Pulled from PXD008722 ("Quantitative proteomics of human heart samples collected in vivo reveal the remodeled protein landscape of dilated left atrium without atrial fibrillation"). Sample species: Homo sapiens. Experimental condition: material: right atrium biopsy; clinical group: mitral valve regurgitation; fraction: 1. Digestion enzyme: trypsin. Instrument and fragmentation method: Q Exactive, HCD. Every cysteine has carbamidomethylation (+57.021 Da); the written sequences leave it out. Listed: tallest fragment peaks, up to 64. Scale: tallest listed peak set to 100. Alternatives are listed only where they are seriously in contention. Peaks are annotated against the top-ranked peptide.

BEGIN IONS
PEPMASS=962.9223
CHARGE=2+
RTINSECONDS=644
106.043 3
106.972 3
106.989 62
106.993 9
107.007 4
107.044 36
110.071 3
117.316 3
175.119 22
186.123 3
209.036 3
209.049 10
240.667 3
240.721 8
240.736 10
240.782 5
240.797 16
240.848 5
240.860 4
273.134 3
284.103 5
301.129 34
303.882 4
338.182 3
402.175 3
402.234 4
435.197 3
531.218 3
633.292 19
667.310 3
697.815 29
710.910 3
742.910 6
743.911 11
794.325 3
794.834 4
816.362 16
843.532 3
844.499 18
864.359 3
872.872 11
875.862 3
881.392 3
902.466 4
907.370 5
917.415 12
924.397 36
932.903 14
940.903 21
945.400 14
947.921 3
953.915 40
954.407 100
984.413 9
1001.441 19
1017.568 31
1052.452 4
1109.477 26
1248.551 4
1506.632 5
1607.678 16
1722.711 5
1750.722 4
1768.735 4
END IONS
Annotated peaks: 110.071 = H immonium; 175.119 = y1+; 273.134 = a2+; 301.129 = b2+; 338.182 = y2+; 402.175 = b3+; 435.197 = y3-NH3+; 531.218 = b4+; 633.292 = y10++; 667.310 = y5+; 697.815 = y11++; 794.325 = b13++; 794.834 = b13++ iso1; 816.362 = b6+; 872.872 = y14-NH3++; 875.862 = b14++; 881.392 = y14++; 907.370 = y7-NH3+; 924.397 = y7+; 953.915 = prec-H2O++; 954.407 = prec-NH3++; 984.413 = b8-NH3+; 1001.441 = b8+; 1052.452 = y8+; 1109.477 = y9+; 1248.551 = y10-NH3+; 1506.632 = y12-NH3+; 1607.678 = y13-NH3+; 1750.722 = b14+
Call: YHTEERGQPCSQNYR
Confidence in the match: 0.99
Next best: -
PTMs: only the fixed ones | Molecular formula: C79H117N27O28S | Precursor mass error: +1.0 ppm | Explained intensity: 55% | Cleavages seen: 11 of 14 | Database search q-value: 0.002 | Protein: Inorganic pyrophosphatase 2, mitochondrial (PPA2, Q9H2U2) | Species: Homo sapiens | Cleavage: one end was not made by the enzyme